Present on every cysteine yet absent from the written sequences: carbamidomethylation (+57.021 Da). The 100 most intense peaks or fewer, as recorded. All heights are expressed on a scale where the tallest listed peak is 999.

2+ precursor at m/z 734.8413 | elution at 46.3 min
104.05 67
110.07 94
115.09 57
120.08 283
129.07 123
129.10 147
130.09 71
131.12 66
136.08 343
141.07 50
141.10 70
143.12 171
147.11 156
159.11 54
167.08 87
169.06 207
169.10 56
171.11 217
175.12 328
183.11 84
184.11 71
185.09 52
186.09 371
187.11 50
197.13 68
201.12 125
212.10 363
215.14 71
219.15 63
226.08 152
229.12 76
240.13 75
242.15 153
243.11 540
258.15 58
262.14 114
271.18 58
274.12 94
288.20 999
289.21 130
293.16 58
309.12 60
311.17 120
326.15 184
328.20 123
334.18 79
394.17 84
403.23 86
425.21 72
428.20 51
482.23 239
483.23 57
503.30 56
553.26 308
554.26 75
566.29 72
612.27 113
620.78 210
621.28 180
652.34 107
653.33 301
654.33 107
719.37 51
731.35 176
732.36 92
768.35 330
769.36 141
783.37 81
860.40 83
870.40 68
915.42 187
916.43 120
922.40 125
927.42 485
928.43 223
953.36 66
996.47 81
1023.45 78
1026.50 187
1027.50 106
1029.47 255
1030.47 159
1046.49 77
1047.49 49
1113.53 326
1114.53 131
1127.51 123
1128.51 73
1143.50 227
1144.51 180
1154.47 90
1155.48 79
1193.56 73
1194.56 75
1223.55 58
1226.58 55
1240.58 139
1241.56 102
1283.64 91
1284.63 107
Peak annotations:
y1 +R 175.12
y2 +I 288.20
y3 +D 403.23
y4 +Y 566.29
y5 +S 653.33
y6 +D 768.35
y7 +F 915.42
y8 +N 1029.47
y9 +N 1143.50
y10^2 +P 620.78
b2 +LD 229.12
y2-17 271.18
y10-17^2 612.27
a2 201.12
PNN internal 326.15
imm F 120.08
imm Y 136.08
y2 iso1 289.21
y10^2 iso1 621.28
y5 iso1 654.33
y6 iso1 769.36
y7 iso1 916.43
y8 iso1 1030.47
y9 iso1 1144.51
Plausible peptides:
* LDPNNFDSYDIR | 0.99
Modified residues: none; Formula: C64H93N17O23; Explained intensity: 36%; Cleavages seen: 10 of 11; Neutral mass: 1467.668 Da; Residues whose order the peaks leave open: L1-D2

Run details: The protease used was trypsin. MS/MS fragmentation: HCD.